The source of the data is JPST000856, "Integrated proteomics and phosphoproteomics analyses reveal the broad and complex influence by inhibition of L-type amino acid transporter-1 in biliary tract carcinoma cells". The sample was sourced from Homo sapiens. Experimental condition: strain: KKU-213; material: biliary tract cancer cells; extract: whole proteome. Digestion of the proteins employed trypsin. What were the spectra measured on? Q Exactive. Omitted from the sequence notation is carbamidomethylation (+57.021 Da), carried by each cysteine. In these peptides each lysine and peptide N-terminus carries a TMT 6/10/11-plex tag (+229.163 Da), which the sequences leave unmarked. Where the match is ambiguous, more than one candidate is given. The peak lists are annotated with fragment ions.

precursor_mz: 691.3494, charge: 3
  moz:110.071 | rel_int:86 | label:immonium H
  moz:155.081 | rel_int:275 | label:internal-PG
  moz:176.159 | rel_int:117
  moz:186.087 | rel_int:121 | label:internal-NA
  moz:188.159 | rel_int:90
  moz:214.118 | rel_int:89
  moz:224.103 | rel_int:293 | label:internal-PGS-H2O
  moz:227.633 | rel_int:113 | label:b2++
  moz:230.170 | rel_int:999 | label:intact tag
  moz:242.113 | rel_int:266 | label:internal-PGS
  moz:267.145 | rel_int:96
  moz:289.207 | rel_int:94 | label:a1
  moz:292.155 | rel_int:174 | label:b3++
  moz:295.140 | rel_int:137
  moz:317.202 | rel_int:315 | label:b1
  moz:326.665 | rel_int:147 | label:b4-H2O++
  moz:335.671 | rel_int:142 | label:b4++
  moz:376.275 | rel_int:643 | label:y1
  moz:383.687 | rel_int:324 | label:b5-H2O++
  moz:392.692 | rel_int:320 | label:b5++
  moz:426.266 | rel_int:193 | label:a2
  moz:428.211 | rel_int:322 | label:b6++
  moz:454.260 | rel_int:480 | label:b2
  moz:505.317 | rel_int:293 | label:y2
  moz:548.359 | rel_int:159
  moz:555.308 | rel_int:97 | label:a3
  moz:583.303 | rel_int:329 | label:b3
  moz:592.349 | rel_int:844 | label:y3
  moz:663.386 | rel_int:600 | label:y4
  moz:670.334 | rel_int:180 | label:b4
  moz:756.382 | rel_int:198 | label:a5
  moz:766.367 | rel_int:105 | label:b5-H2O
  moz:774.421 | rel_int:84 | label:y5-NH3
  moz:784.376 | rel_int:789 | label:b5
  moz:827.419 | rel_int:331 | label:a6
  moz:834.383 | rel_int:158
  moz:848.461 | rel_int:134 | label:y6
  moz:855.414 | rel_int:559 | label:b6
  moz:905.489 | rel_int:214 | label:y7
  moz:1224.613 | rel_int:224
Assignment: SHESNAPGSAGGQASEK - 99%
Mods: only the fixed ones
Elemental formula: C79[13C]8H140N24[15N]2O32
Calculated mass: 2071.0336 Da
Error: -3.5 ppm
Bonds covered: 12 of 16
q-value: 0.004
Protein: Mitotic deacetylase-associated SANT domain protein (MIDEAS, Q6PJG2)
Residues: 988-1004